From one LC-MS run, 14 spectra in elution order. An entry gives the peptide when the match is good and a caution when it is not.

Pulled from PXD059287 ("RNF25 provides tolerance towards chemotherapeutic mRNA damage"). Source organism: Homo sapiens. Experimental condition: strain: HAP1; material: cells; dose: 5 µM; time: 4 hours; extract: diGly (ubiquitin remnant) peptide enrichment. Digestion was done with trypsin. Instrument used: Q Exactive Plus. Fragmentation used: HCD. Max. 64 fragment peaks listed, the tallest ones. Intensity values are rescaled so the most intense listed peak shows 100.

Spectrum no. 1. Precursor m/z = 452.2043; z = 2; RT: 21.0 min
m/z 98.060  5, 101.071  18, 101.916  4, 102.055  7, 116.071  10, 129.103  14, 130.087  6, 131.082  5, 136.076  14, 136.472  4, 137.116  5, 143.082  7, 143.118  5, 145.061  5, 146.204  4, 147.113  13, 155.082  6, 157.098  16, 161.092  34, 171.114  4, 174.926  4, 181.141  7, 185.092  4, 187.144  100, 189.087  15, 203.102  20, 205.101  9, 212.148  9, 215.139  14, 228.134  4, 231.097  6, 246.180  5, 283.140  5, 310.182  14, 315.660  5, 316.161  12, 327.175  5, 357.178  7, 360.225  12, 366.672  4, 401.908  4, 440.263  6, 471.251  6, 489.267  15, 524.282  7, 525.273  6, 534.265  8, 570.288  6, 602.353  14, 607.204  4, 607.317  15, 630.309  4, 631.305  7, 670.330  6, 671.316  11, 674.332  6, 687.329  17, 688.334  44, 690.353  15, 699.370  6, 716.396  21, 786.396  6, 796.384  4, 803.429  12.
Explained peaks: E immonium (102.055), y1 (181.141), a2 (205.101), y2 (310.182), y4 (524.282), y5-CH4SO (607.317), y5 (671.316)
Top hit: TMM[+15.9949]VDER[+6.0201]
Chance of being right: 65%
Alternative assignments: none

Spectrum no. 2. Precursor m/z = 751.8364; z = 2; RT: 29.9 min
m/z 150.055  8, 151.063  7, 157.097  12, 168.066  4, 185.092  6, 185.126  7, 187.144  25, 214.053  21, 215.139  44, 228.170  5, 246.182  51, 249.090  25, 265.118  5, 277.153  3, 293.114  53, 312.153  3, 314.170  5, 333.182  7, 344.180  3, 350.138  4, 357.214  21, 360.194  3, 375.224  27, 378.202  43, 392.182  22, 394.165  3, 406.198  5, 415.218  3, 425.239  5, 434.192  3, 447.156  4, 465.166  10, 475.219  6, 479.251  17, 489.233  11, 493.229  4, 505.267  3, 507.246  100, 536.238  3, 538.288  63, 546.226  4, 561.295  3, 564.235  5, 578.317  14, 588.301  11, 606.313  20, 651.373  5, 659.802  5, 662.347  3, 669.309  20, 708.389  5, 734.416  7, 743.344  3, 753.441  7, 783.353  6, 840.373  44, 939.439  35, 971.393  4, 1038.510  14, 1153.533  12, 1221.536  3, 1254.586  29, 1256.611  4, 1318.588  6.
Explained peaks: b2-CH4SO (185.092), y1 (185.126), b2 (249.090), y2 (314.170), b3 (350.138), y6++ (392.182), internal-TDVV (415.218), b4-H2O (447.156), b4 (465.166), a5 (536.238), b5-H2O (546.226), b5 (564.235), y5 (669.309), y6 (783.353), y7 (840.373), y8 (939.439), y9 (1038.510), y10 (1153.533), y11 (1254.586)
Top hit: TM[+15.9949]TDVVGNPEEER[+10.0083]
Chance of being right: 99%
Alternative assignments: none
Bond coverage: 9 of 12 | Order taken from the database: T1-M2, P9-E11

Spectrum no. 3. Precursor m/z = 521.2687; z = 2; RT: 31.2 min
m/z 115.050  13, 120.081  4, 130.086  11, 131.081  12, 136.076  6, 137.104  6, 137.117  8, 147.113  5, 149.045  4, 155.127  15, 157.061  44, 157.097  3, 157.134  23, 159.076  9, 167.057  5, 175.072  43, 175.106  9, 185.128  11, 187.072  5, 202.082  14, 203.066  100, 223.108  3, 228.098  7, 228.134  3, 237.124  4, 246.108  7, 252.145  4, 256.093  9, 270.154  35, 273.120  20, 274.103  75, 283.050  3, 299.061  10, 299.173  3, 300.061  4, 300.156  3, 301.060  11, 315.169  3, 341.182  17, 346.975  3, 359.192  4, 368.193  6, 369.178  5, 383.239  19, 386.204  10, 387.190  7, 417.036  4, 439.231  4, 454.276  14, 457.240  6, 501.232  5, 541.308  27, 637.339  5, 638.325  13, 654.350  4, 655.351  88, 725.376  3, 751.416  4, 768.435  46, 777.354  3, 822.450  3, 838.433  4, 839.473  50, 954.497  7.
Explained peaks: internal-SA-CO (131.081), y1-H2O (137.117), y1 (155.127), internal-AL-CO (157.134), internal-SA (159.076), a2 (175.072), internal-AL (185.128), internal-DA (187.072), internal-NS (202.082), b2 (203.066), internal-LN (228.134), a3 (246.108), y2-H2O (252.145), b3-H2O (256.093), y2 (270.154), internal-NSA (273.120), b3 (274.103), internal-ALN (299.173), internal-DAL (300.156), internal-LNS (315.169), a4 (359.192), b4-H2O (369.178), y3 (383.239), internal-ALNS (386.204), b4 (387.190), y4 (454.276), b5 (501.232), y5 (541.308), y6-H2O (637.339), y6-NH3 (638.325), y6 (655.351), y7 (768.435), y8-NH3 (822.450), y8 (839.473), y9 (954.497)
Top hit: SDALNSAIDK[+8.0142]
Chance of being right: 99%
Alternative assignments: none
Bond coverage: 9 of 9 | Order taken from the database: none

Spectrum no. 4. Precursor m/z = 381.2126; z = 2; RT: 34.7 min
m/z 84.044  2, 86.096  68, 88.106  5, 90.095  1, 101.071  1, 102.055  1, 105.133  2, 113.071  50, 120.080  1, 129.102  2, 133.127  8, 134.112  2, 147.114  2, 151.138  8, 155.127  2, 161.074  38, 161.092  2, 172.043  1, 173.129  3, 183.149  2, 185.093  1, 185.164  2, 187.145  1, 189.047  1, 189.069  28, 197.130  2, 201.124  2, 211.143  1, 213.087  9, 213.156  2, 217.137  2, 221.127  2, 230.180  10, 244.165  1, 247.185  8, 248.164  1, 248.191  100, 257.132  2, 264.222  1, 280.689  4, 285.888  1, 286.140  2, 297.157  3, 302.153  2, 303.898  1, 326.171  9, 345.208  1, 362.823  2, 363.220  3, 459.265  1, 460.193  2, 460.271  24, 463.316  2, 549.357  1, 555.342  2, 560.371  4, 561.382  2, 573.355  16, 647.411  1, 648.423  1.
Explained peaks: L/I immonium (86.096), y1-H2O (133.127), y1-NH3 (134.112), y1 (151.138), a2 (161.074), internal-LP-CO (183.149), internal-PD-CO (185.093), b2 (189.069), internal-LP (211.143), internal-PD (213.087), y2-H2O (230.180), y2 (248.191), b3 (302.153), internal-LPD (326.171), y3-H2O (345.208), y3 (363.220), y4 (460.271), y5-H2O (555.342), y5 (573.355)
Top hit: GMLPDPK[+4.0251]
Chance of being right: 99%
Alternative assignments: none
Bond coverage: 5 of 6 | Order taken from the database: G1-M2

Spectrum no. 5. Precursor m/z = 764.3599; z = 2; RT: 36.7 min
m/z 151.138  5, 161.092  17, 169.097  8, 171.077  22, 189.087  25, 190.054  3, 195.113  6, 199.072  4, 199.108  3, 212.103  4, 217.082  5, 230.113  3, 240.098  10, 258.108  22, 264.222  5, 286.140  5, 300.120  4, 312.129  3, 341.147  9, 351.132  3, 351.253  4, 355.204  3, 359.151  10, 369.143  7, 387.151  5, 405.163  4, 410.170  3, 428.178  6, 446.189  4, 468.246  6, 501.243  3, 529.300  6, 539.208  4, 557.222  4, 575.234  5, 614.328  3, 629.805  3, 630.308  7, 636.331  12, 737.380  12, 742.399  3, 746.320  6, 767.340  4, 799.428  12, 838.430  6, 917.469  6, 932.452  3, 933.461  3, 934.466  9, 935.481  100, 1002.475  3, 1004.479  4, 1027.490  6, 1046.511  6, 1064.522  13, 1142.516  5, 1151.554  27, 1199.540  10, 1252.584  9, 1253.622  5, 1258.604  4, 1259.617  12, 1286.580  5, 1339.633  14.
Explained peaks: y1 (151.138), a2 (161.092), b2-H2O (171.077), b2 (189.087), internal-SE-H2O (199.072), internal-PT (199.108), internal-SE (217.082), b3-H2O (258.108), y2 (264.222), y3 (351.253), internal-STSE (405.163), b5-H2O (446.189), y8++ (468.246), b6-H2O (575.234), y5 (636.331), y6 (737.380), y7 (838.430), y8-H2O (917.469), y8 (935.481), y9-H2O (1046.511), y9 (1064.522), y10 (1151.554), y12 (1339.633)
Top hit: STSTSEPTTGC[+125.0477]SLK[+4.0251]
Chance of being right: 90%
Alternative assignments: none

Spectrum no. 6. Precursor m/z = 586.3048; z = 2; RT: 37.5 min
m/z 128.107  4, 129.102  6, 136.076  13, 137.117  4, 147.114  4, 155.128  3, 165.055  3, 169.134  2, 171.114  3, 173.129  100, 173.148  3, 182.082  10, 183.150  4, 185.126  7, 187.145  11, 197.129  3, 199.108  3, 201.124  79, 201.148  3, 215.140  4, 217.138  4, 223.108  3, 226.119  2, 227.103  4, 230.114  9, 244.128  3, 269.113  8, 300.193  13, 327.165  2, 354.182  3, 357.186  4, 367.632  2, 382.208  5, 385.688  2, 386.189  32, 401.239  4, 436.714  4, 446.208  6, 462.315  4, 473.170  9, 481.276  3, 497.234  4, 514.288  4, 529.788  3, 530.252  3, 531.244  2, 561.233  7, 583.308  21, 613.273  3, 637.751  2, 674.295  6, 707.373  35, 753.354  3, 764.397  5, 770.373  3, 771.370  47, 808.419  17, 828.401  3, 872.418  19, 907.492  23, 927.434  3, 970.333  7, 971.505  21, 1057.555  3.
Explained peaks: internal-TP-CO (171.114), a2 (173.129), y1 (185.126), internal-TP (199.108), b2 (201.124), b3 (300.193), y3-CH4SO (382.208), y6++ (386.189), b4 (401.239), y7++ (436.714), y3 (446.208), y4-CH4SO (497.234), y4 (561.233), y6-CH4SO (707.373), y6-H2O (753.354), y6 (771.370), y7-CH4SO (808.419), y7 (872.418), y8-CH4SO (907.492)
Top hit: TVVTPLDM[+15.9949]NR[+10.0083]
Chance of being right: 99%
Alternative assignments: none
Bond coverage: 6 of 9 | Order taken from the database: T1-V2, P5-L6, M8-N9

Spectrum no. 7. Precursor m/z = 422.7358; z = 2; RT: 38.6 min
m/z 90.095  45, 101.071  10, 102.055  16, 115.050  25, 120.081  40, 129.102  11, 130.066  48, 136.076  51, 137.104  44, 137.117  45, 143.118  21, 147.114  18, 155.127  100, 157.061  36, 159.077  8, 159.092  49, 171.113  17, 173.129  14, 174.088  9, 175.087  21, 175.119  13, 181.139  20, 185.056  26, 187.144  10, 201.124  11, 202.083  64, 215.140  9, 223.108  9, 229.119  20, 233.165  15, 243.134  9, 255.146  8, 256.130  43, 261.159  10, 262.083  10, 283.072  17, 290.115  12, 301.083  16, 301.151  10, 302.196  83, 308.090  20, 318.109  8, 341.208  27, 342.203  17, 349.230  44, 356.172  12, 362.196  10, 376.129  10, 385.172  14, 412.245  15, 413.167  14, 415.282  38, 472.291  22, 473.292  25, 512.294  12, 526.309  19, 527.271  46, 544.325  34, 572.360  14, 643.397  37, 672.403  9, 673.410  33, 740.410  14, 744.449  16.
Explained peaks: E immonium (102.055), F immonium (120.081), y1-H2O (137.117), y1 (155.127), a2 (174.088), b2-NH3 (185.056), b2 (202.083), b3 (301.151), y2 (302.196), internal-VEI (342.203), b4-NH3 (413.167), y3 (415.282), y4-H2O (526.309), y4 (544.325), y5 (643.397), y6-NH3 (740.410)
Top hit: SNVEIFK[+8.0142]
Chance of being right: 99%
Alternative assignments: none
Bond coverage: 5 of 6 | Order taken from the database: S1-N2

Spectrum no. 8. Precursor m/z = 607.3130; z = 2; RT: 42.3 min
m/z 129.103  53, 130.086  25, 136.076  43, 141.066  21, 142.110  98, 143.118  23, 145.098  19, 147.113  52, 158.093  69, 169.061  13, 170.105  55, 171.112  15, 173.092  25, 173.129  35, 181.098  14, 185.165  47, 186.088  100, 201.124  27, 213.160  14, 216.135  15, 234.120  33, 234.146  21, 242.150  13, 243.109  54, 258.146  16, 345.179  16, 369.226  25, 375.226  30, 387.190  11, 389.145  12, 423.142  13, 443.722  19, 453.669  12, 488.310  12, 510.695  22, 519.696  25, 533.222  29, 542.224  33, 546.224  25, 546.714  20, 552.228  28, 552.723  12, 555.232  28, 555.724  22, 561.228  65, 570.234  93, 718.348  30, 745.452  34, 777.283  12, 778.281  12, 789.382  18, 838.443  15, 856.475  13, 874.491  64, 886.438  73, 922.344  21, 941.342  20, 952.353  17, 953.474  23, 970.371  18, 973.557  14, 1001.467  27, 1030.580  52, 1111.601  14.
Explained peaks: a2 (185.165), b2 (213.160), y8++ (443.722), y6 (718.348), y7 (789.382), y8 (886.438), y9 (1001.467)
Top hit: VLDPASSDFTR[+6.0201]
Chance of being right: 70%
Alternative assignments: none

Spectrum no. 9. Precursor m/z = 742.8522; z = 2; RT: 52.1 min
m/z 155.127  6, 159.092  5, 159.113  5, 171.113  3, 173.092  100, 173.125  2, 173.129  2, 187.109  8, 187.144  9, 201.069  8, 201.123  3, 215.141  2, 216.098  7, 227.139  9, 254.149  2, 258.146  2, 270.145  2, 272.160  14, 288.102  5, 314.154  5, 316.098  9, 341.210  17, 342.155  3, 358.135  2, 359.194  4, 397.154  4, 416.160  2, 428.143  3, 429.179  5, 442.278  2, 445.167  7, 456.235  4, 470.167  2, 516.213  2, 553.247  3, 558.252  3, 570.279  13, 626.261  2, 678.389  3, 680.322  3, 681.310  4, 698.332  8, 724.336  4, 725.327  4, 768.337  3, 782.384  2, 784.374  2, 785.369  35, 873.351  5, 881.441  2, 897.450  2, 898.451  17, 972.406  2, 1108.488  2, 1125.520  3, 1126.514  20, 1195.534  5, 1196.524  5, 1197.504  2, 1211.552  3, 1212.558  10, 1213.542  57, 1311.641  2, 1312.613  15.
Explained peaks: y1 (155.127), W immonium (159.092), internal-VS-CO (159.113), internal-AV (171.113), b2 (173.092), internal-LS-CO (173.129), internal-VS (187.109), internal-LS (201.123), internal-SQ (216.098), b3-H2O (254.149), internal-AVS (258.146), b3 (272.160), internal-SC[+125.0477]-CO (288.102), internal-SC[+125.0477] (316.098), y2 (341.210), internal-QND (358.135), b4 (359.194), internal-NDW (416.160), internal-SC[+125.0477]L (429.179), internal-SQND (445.167), y3 (456.235), internal-SC[+125.0477]LS (516.213), y4-NH3 (553.247), y4 (570.279), y5-H2O (680.322), y5-NH3 (681.310), y5 (698.332), y6-NH3 (768.337), y6 (785.369), y7 (898.451), y8 (1126.514), y9-H2O (1195.534), y9-NH3 (1196.524), y9 (1213.542), y10 (1312.613)
Top hit: TAVSC[+125.0477]LSQNDWK[+8.0142]
Chance of being right: 90%
Alternative assignments: none

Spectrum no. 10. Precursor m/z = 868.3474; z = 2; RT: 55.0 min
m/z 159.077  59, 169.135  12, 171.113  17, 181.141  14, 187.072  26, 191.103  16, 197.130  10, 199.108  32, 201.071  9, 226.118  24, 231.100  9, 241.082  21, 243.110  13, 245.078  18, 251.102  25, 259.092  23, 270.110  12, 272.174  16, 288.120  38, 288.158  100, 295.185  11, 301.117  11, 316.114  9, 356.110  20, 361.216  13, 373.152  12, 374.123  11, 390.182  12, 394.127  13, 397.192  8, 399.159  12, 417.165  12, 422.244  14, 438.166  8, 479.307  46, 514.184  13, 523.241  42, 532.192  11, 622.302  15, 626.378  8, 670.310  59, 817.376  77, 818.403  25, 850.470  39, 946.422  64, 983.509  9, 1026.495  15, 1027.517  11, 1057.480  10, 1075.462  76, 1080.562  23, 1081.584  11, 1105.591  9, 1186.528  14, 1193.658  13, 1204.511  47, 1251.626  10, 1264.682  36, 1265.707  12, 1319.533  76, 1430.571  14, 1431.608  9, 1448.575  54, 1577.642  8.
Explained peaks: b2 (159.077), y1 (181.141), internal-GE (187.072), internal-EE-CO (231.100), internal-EE-H2O (241.082), internal-ED (245.078), internal-EE (259.092), b3-H2O (270.110), b3 (288.120), y2 (295.185), internal-GEE (316.114), internal-EED-H2O (356.110), internal-EED (374.123), b4-H2O (399.159), b4 (417.165), b5-H2O (514.184), y3 (523.241), b5 (532.192), y4 (670.310), y5 (817.376), y6 (946.422), y7 (1075.462), y8 (1204.511), y9 (1319.533), y10-H2O (1430.571), y10 (1448.575), y11 (1577.642)
Top hit: TGEEDEEEFFC[+125.0477]NR[+6.0201]
Chance of being right: 90%
Alternative assignments: none

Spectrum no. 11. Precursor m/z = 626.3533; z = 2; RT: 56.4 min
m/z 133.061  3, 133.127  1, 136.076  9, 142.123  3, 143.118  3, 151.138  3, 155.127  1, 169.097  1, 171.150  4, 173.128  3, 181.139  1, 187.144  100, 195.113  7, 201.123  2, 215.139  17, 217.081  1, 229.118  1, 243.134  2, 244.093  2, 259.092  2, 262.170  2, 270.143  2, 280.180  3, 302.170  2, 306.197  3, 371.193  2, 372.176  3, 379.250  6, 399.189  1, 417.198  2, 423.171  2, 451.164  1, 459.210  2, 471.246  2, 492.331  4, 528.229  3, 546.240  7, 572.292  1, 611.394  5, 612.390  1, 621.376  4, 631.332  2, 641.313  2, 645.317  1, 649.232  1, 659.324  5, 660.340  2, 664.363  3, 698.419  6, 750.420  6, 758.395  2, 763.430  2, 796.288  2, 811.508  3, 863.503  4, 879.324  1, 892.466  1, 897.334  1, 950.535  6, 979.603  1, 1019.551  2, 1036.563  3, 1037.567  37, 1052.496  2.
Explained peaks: y1-H2O (133.127), y1 (151.138), internal-IS-CO (173.128), a2 (187.144), internal-IS (201.123), b2 (215.139), internal-VE (229.118), internal-LE (243.134), internal-EE (259.092), y2-H2O (262.170), y2 (280.180), b3 (302.170), b4-H2O (371.193), internal-LEE (372.176), y3 (379.250), internal-SSLE (417.198), internal-SLEE (459.210), internal-EEIV (471.246), y4 (492.331), y5 (621.376), b6 (631.332), y6 (750.420), y7 (863.503), y8 (950.535), y9-H2O (1019.551), y9 (1037.567)
Top hit: TISSLEEIVEK[+4.0251]
Chance of being right: 99%
Alternative assignments: none
Bond coverage: 9 of 10 | Order taken from the database: T1-I2

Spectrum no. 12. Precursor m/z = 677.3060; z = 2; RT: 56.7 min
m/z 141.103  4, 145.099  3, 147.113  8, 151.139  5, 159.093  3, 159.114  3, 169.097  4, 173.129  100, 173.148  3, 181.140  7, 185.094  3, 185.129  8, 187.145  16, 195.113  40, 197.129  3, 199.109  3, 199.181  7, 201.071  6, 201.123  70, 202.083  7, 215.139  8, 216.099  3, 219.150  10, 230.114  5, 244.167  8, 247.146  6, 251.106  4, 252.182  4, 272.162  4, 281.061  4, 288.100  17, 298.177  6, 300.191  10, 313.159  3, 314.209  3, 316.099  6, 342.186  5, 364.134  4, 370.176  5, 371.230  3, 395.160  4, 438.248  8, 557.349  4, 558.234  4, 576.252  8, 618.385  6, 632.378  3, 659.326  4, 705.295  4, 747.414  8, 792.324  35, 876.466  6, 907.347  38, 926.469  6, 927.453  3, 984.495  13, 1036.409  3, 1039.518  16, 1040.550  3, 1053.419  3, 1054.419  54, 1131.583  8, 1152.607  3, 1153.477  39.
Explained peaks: a2 (173.129), y1 (185.129), b2 (201.123), internal-VF-CO (219.150), internal-VF (247.146), b3 (300.191), y3-H2O (558.234), y3 (576.252), y4 (705.295), y5 (792.324), y6 (907.347), y7-H2O (1036.409), y7 (1054.419), y8 (1153.477)
Top hit: SIVFDSEYC[+125.0477]R[+10.0083]
Chance of being right: 90%
Alternative assignments: none

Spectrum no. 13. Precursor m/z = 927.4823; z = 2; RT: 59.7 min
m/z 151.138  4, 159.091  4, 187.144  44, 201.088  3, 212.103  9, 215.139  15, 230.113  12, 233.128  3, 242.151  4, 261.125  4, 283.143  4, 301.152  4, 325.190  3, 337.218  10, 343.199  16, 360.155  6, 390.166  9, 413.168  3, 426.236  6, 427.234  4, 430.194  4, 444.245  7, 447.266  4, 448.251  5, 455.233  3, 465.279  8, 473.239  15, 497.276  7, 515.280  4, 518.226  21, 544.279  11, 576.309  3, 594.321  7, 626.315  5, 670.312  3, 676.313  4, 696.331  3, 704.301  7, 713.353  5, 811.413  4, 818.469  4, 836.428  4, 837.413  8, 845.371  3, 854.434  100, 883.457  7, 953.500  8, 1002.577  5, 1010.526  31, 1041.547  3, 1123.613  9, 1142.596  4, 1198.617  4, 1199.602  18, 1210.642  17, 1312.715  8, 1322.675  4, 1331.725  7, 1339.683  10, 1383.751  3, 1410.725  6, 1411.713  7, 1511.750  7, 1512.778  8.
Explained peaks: y1 (151.138), W immonium (159.091), a2 (187.144), internal-AE (201.088), internal-QT-H2O (212.103), b2 (215.139), internal-QT (230.113), internal-PY-CO (233.128), internal-IQ (242.151), internal-PY (261.125), internal-QTA-H2O (283.143), internal-QTA (301.152), b3-H2O (325.190), y2 (337.218), b3 (343.199), internal-PYE (390.166), b4-H2O (426.236), internal-QTAE (430.194), b4 (444.245), y3-H2O (447.266), y3-NH3 (448.251), y3 (465.279), b5-H2O (497.276), b5 (515.280), internal-PYEQ (518.226), y4-H2O (576.309), y4 (594.321), b6-H2O (626.315), internal-PYEQW (704.301), b7-H2O (713.353), y14-H2O++ (811.413), y6-H2O (836.428), y6-NH3 (837.413), y6 (854.434), b9-H2O (883.457), y7 (953.500), y8 (1010.526), y9 (1123.613), y10 (1210.642), y11-NH3 (1322.675), y11 (1339.683), y12 (1410.725)
Top hit: TIQTAESLGVPYEQWK[+4.0251]
Chance of being right: 99%
Alternative assignments: none
Bond coverage: 13 of 15 | Order taken from the database: T1-I2, P11-Y12

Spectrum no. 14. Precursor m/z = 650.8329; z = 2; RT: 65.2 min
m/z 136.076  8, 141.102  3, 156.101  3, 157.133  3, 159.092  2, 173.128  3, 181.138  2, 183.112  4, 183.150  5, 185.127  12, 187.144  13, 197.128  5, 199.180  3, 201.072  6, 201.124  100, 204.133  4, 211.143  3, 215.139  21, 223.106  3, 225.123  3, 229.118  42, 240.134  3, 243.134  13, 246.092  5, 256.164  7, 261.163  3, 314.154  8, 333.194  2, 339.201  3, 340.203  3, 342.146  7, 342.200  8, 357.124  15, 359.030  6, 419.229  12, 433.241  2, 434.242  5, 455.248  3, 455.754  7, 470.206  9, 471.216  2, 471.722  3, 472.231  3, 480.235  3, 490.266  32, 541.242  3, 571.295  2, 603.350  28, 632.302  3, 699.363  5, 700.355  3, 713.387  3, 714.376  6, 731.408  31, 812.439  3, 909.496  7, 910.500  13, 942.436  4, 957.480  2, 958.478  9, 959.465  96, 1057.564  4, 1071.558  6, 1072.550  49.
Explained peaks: Y immonium (136.076), y1 (185.127), a2 (201.124), b2 (229.118), y2 (256.164), internal-IC[+125.0477]-CO (314.154), internal-IC[+125.0477] (342.146), b3 (342.200), internal-C[+125.0477]Q (357.124), y3 (419.229), internal-IC[+125.0477]Q (470.206), y7-NH3++ (471.722), y7++ (480.235), y4 (490.266), internal-C[+125.0477]QIA (541.242), y5 (603.350), y6-NH3 (714.376), y6 (731.408), y7-NH3 (942.436), y7 (959.465), y8 (1072.550)
Top hit: DIIC[+125.0477]QIAYAR[+10.0083]
Chance of being right: 90%
Alternative assignments: none